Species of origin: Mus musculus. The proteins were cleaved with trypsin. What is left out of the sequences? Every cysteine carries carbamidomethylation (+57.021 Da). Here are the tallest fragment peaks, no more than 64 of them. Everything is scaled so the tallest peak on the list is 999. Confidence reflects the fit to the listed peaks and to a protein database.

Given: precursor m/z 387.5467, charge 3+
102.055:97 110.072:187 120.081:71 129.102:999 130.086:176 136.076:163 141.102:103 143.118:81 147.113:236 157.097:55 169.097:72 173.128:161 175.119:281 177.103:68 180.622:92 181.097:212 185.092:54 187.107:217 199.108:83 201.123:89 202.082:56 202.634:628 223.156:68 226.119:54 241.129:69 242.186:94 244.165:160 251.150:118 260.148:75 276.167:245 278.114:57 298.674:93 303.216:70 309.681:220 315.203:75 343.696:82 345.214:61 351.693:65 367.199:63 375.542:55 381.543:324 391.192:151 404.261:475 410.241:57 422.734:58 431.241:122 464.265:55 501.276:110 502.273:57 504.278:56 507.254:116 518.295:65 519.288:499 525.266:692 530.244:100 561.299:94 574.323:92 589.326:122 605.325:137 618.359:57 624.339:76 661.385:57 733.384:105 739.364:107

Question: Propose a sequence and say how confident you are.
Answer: EGLKDVDTRK, probability 99%

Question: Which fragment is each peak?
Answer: 102.055 -> a1, 129.102 -> y1-18, 130.086 -> y1-17, 147.113 -> y1, 202.634 -> y3^2, 242.186 -> internal LK, 260.148 -> y4^2, 303.216 -> y2, 309.681 -> y5^2, 367.199 -> y6^2, 381.543 -> p-18^3, 404.261 -> y3, 410.241 -> b4-18, 422.734 -> y7-17^2, 431.241 -> y7^2, 501.276 -> y4-18, 519.288 -> y4, 525.266 -> b5-18, 618.359 -> y5, 624.339 -> b6-18, 733.384 -> y6, 739.364 -> b7-18

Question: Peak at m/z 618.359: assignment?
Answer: At m/z 618.359: y5, corresponding to the last 5 residues (VDTRK), charge 1+.

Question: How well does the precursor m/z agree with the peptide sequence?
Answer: The m/z calculates to 387.5472, so the error is -1.2 ppm.

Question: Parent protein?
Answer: Iron-sulfur clusters transporter ABCB7, mitochondrial (Abcb7, Q61102), residues 110 to 119.